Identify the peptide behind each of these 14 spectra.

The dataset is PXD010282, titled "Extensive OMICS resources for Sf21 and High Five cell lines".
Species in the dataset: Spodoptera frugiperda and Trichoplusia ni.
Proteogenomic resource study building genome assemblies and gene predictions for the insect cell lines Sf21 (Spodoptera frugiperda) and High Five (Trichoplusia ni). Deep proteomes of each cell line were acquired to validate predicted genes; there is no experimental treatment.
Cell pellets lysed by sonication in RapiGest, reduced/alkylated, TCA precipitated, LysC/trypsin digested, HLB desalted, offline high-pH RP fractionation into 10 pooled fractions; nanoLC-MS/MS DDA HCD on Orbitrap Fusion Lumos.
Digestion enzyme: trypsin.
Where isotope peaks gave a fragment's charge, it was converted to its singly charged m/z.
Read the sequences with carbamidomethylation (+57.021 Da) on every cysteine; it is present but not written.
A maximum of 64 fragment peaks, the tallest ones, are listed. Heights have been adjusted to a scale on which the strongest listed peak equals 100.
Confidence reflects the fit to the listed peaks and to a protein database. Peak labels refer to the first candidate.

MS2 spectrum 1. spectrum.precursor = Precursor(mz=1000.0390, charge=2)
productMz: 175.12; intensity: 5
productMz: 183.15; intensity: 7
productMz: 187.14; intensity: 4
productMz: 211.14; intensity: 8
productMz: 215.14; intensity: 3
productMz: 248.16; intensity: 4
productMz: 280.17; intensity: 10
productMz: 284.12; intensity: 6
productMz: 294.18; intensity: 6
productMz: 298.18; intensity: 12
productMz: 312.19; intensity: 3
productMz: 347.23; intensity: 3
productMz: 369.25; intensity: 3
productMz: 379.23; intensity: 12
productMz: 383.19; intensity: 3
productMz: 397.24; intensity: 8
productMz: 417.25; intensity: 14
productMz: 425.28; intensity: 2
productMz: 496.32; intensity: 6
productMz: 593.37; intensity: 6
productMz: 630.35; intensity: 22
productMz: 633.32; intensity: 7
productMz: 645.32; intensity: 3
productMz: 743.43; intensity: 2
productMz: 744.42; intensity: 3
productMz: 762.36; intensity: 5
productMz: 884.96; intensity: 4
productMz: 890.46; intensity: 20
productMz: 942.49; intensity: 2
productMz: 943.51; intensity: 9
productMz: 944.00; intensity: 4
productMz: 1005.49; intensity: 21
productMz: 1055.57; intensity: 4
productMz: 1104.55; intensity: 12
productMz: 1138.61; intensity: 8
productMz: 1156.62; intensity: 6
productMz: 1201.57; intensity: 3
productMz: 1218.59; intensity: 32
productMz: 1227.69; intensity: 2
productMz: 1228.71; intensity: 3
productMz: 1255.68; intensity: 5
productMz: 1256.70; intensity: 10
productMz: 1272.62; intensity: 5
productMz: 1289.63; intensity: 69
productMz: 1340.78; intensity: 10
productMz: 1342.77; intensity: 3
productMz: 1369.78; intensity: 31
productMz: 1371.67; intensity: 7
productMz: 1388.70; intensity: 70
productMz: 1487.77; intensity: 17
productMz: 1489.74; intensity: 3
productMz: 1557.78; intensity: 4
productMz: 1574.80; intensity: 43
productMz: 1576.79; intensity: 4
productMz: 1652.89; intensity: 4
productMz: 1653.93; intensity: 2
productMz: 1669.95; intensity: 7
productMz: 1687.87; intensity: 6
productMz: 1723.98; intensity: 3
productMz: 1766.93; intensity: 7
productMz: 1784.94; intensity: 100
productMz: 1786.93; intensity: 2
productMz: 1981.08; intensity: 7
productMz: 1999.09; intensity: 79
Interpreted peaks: y1 (175.12), y3 (417.25), y5 (633.32), y6 (762.36), y7 (890.46), y8 (1005.49), y9 (1104.55), y10 (1218.59), y11 (1289.63), y11++ (645.32), y12 (1388.70), y13 (1487.77), y14 (1574.80), y15 (1687.87), y16 (1784.94), b2 (215.14), b3 (312.19), b4 (425.28), y10-NH3 (1201.57), y11-NH3 (1272.62), y12-NH3 (1371.67), y14-NH3 (1557.78), y16-H2O (1766.93), b3-H2O (294.18), b6-H2O (593.37), a2 (187.14), PL-CO internal (183.15), PL internal (211.14), PLS-H2O internal (280.17), PLS internal (298.18), PLSV internal (397.24), PLSVV internal (496.32)
Likeliest peptide: LTPLSVVANVDKETDIER
Estimated probability: 99%

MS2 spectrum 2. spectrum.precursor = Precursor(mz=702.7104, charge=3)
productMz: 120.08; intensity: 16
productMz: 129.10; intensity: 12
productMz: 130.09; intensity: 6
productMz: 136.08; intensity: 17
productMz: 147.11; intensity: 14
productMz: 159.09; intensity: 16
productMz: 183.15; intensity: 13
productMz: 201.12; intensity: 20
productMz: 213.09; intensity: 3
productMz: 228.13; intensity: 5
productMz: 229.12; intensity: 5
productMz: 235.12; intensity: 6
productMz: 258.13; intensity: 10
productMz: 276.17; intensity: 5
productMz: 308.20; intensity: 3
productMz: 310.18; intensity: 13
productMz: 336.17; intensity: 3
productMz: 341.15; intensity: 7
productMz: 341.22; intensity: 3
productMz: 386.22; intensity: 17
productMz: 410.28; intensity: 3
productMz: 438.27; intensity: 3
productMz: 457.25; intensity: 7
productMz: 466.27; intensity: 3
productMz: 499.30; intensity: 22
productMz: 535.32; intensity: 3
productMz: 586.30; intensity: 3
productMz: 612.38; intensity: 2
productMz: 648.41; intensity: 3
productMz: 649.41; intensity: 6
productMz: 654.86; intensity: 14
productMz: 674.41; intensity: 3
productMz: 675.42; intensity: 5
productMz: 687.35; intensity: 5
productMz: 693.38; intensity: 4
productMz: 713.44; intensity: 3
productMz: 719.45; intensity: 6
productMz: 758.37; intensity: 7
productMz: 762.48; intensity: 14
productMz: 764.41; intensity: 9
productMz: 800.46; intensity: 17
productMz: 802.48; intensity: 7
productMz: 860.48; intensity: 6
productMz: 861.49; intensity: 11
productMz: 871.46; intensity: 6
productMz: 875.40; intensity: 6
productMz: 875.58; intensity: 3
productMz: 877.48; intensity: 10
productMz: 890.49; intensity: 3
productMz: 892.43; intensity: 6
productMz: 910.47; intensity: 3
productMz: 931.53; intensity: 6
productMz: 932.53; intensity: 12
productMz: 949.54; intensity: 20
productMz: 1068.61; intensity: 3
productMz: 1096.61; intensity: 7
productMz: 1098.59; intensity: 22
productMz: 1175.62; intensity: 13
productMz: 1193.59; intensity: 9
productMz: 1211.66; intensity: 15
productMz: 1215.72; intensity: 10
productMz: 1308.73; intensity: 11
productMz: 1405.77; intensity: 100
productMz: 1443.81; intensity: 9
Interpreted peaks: y4 (386.22), y5 (499.30), y6 (612.38), y7 (713.44), y8 (800.46), b9 (877.48), b13 (1193.59), a2 (129.10)
Likeliest peptide: VGGPENPLLSGGDLSTIIGPGR
Estimated probability: 90%

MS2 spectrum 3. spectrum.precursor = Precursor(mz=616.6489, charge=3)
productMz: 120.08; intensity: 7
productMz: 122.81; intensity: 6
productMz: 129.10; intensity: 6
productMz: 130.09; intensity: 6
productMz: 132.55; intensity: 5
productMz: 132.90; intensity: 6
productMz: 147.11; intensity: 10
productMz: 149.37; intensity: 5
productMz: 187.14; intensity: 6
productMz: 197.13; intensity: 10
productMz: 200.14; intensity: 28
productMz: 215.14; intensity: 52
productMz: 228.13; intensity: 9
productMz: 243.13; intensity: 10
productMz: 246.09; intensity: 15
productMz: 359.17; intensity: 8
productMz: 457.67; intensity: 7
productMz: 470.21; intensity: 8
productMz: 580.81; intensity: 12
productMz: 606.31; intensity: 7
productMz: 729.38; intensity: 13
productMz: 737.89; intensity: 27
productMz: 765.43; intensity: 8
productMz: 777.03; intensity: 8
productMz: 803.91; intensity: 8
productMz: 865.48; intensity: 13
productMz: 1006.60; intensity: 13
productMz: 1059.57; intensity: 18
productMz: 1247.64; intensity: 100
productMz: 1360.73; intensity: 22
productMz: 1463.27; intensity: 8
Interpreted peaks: y1 (147.11), y8 (865.48), y10 (1059.57), y11++ (580.81), y12 (1247.64), y13 (1360.73), y14++ (737.89), b2 (243.13), y1-H2O (129.10), y1-NH3 (130.09), y14-NH3++ (729.38), b4-H2O (470.21), a2 (215.14), NI-CO internal (200.14), NI internal (228.13), MN internal (246.09), Imm-F (120.08)
Likeliest peptide: ELMNISTGHTGNIFSVK
Estimated probability: 99%

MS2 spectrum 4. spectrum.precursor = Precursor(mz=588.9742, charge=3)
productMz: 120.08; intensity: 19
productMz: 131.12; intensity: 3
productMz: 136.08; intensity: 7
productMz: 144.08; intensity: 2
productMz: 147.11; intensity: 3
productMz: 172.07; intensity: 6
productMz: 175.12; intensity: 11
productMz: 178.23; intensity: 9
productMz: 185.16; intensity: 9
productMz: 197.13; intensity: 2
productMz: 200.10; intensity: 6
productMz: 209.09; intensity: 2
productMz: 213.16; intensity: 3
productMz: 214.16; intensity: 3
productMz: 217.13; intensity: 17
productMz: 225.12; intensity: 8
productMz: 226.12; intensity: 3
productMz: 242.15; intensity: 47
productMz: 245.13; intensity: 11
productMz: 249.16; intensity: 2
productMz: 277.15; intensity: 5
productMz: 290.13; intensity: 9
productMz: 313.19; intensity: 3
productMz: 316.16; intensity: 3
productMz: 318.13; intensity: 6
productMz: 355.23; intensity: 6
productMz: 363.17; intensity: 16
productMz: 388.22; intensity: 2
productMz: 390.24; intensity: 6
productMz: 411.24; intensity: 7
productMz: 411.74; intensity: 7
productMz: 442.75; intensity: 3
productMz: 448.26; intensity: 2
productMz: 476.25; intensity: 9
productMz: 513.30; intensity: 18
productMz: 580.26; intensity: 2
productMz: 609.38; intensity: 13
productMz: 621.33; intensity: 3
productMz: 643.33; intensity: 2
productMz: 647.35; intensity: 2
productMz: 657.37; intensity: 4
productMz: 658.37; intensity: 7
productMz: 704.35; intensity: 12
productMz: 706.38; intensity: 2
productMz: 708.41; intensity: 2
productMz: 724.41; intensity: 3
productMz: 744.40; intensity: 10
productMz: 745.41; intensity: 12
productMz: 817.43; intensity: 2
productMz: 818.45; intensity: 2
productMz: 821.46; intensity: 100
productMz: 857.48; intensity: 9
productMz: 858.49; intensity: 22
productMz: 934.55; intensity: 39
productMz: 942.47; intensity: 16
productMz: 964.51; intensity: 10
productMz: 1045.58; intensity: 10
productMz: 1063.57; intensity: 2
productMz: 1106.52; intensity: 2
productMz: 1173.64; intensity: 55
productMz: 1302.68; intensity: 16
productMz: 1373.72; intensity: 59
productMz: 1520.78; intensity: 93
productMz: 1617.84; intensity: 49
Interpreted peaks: y1 (175.12), y10 (1173.64), y11 (1302.68), y12 (1373.72), y13 (1520.78), y14 (1617.84), b2 (245.13), y6-NH3 (708.41), y8-H2O++ (448.26), y11-NH3++ (643.33), a2 (217.13), PV internal (197.13), PFA internal (316.16), Imm-F (120.08), Imm-Y (136.08)
Likeliest peptide: FPFAEPYSTPTPVRR
Estimated probability: 90%

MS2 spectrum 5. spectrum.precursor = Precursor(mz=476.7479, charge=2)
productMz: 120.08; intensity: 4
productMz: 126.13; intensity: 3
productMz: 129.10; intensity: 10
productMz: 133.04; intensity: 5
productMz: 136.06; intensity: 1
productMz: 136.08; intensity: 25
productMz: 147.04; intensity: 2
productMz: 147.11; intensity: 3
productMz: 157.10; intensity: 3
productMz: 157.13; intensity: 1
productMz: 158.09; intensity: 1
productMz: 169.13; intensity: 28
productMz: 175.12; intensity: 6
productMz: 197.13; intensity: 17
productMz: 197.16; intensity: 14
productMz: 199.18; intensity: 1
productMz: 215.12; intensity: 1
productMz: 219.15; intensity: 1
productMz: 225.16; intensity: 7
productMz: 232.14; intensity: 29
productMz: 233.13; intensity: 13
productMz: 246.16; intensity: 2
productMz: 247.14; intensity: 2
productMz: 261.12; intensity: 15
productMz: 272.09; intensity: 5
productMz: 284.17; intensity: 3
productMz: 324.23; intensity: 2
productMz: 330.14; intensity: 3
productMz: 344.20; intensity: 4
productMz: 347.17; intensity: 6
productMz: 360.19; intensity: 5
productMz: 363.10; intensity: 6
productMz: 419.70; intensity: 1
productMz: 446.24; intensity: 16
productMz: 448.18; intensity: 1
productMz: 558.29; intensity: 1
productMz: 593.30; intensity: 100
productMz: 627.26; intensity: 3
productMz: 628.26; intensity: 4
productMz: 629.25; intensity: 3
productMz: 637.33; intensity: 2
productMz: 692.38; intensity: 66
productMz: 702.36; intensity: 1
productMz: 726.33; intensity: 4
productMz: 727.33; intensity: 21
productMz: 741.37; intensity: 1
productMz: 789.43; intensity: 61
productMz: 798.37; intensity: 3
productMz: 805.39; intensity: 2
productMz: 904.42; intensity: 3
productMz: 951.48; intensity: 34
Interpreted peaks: y1 (175.12), y2 (232.14), y3 (347.17), y4 (446.24), y5 (593.30), y6 (692.38), y7 (789.43), b2 (261.12), b3 (360.19), y1-NH3 (158.09), y2-NH3 (215.12), y3-NH3 (330.14), a2 (233.13), PV-CO internal (169.13), PV internal (197.13), VF-CO internal (219.15), VF internal (247.14), PVF internal (344.20), PVFVD internal (558.29), Imm-F (120.08), Imm-Y (136.08)
Likeliest peptide: YPVFVDGR
Estimated probability: 99%

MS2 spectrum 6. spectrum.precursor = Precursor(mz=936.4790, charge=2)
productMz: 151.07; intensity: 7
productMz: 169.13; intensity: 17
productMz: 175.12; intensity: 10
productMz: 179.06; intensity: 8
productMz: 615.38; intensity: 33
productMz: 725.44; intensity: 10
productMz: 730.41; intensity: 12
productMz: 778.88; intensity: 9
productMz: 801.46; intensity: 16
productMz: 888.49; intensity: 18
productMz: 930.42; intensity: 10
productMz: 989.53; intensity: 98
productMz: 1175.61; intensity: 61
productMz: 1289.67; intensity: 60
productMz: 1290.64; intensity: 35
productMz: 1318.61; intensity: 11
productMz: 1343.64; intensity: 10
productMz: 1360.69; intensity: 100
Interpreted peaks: y1 (175.12), y5 (615.38), y6 (730.41), y7 (801.46), y8 (888.49), y9 (989.53), y10 (1175.61), y11 (1289.67), y12 (1360.69), y12-NH3 (1343.64)
Likeliest peptide: LDSPVANWTSADVEVLR
Estimated probability: 99%

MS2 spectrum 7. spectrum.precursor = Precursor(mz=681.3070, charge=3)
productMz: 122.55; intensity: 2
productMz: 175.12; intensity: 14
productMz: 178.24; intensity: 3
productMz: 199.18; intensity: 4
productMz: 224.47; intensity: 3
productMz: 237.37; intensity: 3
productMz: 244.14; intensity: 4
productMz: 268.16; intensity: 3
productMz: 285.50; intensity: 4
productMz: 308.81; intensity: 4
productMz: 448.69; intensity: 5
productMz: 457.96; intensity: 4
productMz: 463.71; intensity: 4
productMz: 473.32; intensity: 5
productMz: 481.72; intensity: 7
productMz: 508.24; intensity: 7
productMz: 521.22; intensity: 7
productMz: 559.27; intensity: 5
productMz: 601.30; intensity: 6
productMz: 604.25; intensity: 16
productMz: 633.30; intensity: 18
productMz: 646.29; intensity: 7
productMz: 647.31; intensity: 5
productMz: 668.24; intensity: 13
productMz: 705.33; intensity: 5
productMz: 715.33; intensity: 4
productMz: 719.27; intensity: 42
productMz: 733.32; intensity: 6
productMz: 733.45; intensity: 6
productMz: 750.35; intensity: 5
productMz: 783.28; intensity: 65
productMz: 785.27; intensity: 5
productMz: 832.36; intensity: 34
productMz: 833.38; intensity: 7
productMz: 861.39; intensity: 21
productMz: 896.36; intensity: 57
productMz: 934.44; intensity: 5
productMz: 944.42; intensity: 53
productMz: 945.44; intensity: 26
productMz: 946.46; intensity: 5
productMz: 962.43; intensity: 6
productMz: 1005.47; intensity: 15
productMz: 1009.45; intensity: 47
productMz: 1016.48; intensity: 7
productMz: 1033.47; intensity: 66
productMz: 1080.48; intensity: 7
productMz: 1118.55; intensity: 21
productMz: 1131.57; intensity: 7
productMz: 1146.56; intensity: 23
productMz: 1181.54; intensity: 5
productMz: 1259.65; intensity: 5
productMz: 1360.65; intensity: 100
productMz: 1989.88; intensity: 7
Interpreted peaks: y1 (175.12), y4 (521.22), y5 (668.24), y6 (783.28), y7 (896.36), y7++ (448.69), y8 (1009.45), y9 (1080.48), y10 (1181.54), b2 (244.14), b4 (559.27), b5 (646.29), b6 (733.32), b7 (861.39), b8 (962.43), b8++ (481.72), b9 (1033.47), b10 (1146.56), b11 (1259.65), y5-CH4SO (604.25), y8-CH4SO (945.44), y9-CH4SO (1016.48), b6-H2O (715.33), b8-H2O (944.42), b9-H2O++ (508.24), b14-H2O++ (832.36), a6 (705.33), a8 (934.44), a9 (1005.47)
Likeliest peptide: SRWESSQTALLDM(+15.99)CGER
Estimated probability: 99%

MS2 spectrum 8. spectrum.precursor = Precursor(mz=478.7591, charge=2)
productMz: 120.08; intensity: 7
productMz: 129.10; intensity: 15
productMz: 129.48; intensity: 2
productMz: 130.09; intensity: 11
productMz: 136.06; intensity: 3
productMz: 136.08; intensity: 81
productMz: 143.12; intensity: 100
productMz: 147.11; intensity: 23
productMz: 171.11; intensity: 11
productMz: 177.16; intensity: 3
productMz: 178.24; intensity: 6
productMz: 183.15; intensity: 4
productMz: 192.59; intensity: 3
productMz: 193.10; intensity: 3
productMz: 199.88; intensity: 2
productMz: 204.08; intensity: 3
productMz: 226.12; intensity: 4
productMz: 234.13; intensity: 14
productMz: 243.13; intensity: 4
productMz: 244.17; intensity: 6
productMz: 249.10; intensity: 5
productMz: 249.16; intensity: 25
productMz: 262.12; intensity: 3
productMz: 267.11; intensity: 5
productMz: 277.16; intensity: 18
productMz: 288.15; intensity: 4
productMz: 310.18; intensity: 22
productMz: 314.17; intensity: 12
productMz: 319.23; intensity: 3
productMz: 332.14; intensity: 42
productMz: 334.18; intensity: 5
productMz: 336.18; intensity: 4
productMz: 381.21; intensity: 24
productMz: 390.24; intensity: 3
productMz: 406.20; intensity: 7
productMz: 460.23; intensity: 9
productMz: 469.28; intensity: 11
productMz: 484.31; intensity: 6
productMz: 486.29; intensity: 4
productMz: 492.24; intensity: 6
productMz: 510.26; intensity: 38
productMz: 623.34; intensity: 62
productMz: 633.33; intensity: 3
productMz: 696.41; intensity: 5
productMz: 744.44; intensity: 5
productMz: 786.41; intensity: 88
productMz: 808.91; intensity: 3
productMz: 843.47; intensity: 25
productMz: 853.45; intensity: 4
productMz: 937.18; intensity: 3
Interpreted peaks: y1 (147.11), y2 (310.18), y3 (381.21), y4 (510.26), y5 (623.34), y6 (786.41), b2 (171.11), b3 (334.18), y1-H2O (129.10), y1-NH3 (130.09), y4-H2O (492.24), a2 (143.12), LE internal (243.13), LY-CO internal (249.16), LY internal (277.16), LEA internal (314.17), LYL internal (390.24), YLE internal (406.20), Imm-Y (136.08)
Likeliest peptide: GLYLEAYK
Estimated probability: 99%

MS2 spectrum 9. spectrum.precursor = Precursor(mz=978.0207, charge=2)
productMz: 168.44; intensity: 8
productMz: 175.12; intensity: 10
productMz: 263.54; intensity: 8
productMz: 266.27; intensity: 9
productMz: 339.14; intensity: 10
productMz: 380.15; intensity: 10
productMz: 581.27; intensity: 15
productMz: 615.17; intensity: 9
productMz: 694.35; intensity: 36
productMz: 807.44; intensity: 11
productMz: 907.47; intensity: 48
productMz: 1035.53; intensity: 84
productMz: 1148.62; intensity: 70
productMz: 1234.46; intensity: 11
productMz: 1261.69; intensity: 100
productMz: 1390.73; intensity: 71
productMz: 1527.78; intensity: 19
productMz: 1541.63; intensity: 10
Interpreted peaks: y1 (175.12), y7 (907.47), y8 (1035.53), y9 (1148.62), y10 (1261.69), y11 (1390.73), y12 (1527.78), b6 (694.35), b7 (807.44), SNH internal (339.14)
Likeliest peptide: LLSNHELLQTQNIEFR
Estimated probability: 90%

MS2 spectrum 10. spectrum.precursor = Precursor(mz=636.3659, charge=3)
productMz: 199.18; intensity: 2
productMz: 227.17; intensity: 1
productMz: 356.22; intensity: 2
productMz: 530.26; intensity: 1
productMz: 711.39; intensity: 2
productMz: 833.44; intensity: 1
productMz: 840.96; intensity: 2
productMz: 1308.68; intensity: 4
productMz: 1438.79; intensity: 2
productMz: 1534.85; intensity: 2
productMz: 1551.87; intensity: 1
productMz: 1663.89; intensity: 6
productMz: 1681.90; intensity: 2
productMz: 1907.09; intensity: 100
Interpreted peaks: y5 (530.26), y13 (1438.79), y14 (1551.87), y15++ (840.96), b2 (227.17), b3 (356.22), y12-NH3 (1308.68), y13-NH3++ (711.39), y14-NH3 (1534.85), y15-NH3 (1663.89), a2 (199.18), prec (1907.09)
Likeliest peptide: LLEIISGERLPRPNSGR
Estimated probability: 90%

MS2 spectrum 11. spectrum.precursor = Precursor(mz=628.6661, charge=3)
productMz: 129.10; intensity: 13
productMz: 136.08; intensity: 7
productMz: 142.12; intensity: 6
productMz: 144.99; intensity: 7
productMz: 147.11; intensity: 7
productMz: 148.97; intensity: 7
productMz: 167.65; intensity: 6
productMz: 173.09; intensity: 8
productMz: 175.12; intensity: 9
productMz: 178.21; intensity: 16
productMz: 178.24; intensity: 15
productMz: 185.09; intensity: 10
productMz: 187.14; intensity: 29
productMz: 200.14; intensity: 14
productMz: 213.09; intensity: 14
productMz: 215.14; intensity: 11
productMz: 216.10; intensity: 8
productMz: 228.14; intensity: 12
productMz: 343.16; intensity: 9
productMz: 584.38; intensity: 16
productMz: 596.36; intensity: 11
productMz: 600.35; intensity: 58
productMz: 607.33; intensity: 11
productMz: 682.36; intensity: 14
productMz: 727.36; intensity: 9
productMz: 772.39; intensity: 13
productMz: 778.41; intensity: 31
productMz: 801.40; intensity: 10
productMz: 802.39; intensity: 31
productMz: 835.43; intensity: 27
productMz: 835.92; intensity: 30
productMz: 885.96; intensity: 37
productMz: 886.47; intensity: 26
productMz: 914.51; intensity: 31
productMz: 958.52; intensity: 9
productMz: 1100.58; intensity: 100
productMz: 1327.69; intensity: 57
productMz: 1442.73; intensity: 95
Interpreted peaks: y1 (175.12), y5 (600.35), y8 (914.51), y10 (1100.58), y11++ (607.33), y12 (1327.69), y13 (1442.73), y14++ (778.41), y15++ (835.43), y16++ (885.96), b2 (215.14), b13-H2O++ (682.36), a2 (187.14), NL-CO internal (200.14), TN internal (216.10), NL internal (228.14), NLD internal (343.16)
Likeliest peptide: LTNLDNLGEGEKPQLSR
Estimated probability: 99%

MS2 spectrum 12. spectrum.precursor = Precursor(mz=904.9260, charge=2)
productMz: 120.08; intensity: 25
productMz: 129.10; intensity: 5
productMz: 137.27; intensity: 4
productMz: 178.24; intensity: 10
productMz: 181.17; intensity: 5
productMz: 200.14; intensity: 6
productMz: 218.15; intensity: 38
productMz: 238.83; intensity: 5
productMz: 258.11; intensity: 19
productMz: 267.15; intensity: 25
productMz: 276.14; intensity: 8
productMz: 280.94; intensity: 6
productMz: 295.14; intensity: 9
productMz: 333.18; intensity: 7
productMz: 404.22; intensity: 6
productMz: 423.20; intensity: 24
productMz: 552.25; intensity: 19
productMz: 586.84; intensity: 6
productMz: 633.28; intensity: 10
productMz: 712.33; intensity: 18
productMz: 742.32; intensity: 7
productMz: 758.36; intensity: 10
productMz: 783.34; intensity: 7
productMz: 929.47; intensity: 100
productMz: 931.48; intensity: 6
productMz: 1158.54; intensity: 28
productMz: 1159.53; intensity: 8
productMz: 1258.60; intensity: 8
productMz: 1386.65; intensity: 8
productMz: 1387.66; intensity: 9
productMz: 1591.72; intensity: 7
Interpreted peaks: y2 (218.15), y3 (333.18), y4 (404.22), y6 (633.28), y9 (929.47), y11 (1158.54), y13 (1386.65), b2 (295.14), b3 (423.20), b4 (552.25), b14 (1591.72), y1-H2O (129.10), y2-H2O (200.14), b10-NH3 (1159.53), a2 (267.15), QE internal (258.11), FQ internal (276.14), Imm-F (120.08), y13 M+1 (1387.66)
Likeliest peptide: FFQEVNDPAKNDADAK
Estimated probability: 99%

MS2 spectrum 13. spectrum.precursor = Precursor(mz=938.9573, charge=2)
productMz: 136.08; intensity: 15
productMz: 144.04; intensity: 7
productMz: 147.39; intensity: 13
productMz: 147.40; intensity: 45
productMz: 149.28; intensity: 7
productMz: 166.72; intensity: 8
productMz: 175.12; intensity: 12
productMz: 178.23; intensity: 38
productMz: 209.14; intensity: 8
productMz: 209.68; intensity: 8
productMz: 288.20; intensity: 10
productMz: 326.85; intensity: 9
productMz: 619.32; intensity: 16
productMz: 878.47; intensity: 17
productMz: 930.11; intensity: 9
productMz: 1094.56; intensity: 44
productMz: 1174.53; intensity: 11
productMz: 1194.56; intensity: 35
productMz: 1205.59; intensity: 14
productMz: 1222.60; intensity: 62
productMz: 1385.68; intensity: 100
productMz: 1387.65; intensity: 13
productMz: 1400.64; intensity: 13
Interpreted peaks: y1 (175.12), y2 (288.20), y7 (878.47), y9 (1094.56), y10 (1222.60), y11 (1385.68), y10-NH3 (1205.59), Imm-Y (136.08)
Likeliest peptide: YSLQYQTDENSFLLR
Estimated probability: 90%

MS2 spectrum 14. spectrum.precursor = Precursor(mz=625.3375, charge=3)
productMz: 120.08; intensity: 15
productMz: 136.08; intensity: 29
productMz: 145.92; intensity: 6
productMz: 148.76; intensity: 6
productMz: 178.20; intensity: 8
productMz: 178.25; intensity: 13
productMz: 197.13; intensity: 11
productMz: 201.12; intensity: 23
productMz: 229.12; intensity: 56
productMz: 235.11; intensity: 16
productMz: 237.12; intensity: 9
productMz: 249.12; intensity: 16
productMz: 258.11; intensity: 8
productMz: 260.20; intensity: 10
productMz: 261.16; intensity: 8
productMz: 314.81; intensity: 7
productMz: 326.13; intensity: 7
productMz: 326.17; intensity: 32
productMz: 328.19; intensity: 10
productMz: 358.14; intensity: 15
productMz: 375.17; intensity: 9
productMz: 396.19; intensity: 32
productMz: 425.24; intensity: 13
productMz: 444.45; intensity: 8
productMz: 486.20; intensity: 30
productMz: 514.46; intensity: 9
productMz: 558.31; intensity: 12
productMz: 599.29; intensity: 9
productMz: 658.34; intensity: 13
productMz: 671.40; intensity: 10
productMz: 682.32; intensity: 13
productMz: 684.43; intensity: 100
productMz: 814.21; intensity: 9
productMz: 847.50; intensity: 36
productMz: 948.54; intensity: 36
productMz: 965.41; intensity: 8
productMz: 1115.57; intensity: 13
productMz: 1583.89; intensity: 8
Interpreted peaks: y2 (260.20), y6 (684.43), y7 (847.50), y8 (948.54), b2 (229.12), b3 (328.19), b4 (425.24), a2 (201.12), VP internal (197.13), EQ internal (258.11), EVP internal (326.17), PME internal (358.14), PMEQ internal (486.20), PMEQL internal (599.29), Imm-Y (136.08)
Likeliest peptide: VEVPMEQLTYPDLVLK
Estimated probability: 90%